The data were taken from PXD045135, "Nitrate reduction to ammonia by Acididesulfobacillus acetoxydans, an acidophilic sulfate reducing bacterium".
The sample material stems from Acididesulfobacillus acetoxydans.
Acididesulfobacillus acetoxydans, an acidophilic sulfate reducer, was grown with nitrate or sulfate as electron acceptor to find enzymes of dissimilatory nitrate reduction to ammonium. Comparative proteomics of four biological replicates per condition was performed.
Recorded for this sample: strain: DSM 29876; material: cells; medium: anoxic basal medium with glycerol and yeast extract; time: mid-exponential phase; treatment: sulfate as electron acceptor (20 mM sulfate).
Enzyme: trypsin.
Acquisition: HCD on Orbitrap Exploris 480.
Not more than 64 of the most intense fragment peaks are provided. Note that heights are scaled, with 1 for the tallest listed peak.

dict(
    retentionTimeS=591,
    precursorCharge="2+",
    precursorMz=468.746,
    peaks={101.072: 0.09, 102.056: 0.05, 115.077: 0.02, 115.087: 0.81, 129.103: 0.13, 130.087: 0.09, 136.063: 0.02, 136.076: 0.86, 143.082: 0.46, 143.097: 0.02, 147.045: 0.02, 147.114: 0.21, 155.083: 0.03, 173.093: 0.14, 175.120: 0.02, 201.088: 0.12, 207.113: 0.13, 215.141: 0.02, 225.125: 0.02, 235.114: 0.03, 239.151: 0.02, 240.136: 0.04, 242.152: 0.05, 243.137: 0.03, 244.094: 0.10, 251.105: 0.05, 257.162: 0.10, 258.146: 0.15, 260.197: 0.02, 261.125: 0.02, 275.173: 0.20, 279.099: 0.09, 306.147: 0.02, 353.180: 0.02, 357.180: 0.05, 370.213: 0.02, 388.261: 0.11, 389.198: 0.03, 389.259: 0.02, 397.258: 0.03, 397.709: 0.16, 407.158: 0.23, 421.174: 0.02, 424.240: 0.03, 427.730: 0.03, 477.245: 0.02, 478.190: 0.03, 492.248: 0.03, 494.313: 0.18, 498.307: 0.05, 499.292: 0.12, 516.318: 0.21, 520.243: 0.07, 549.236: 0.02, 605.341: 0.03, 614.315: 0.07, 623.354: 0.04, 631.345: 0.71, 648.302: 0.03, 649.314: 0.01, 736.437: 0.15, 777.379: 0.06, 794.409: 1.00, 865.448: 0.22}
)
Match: AAYDQIQK
Posterior probability: 99%
PTMs: none
Formula: C41H65N11O14
Monoisotopic mass: 935.4712 Da
Bond coverage: 7 of 7
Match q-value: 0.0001
Species: Acididesulfobacillus acetoxydans
Observed mass: 935.477 Da
Marked peaks: 101.072: imm. Q; 115.087: a2; 129.103: y1-H2O; 130.087: y1-NH3; 136.076: imm. Y; 143.082: b2; 147.114: y1; 242.152: QI internal; 244.094: DQ internal; 251.105: YD-CO internal; 257.162: y2-H2O; 258.146: y2-NH3; 275.173: y2; 279.099: YD internal; 306.147: b3; 357.180: DQI internal; 370.213: QIQ internal; 388.261: y3; 389.198: y6-NH3++; 397.709: y6++; 407.158: YDQ internal; 421.174: b4; 498.307: y4-H2O; 499.292: y4-NH3; 516.318: y4; 520.243: YDQI internal; 549.236: b5; 614.315: y5-NH3; 631.345: y5; 777.379: y6-NH3; 794.409: y6; 865.448: y7
Probably co-isolated: AEIEPHLK (2+, m/z 468.76): 201.088: b2; 260.197: y2; 397.258: y3; 494.313: y4; 623.354: y5; 736.437: y6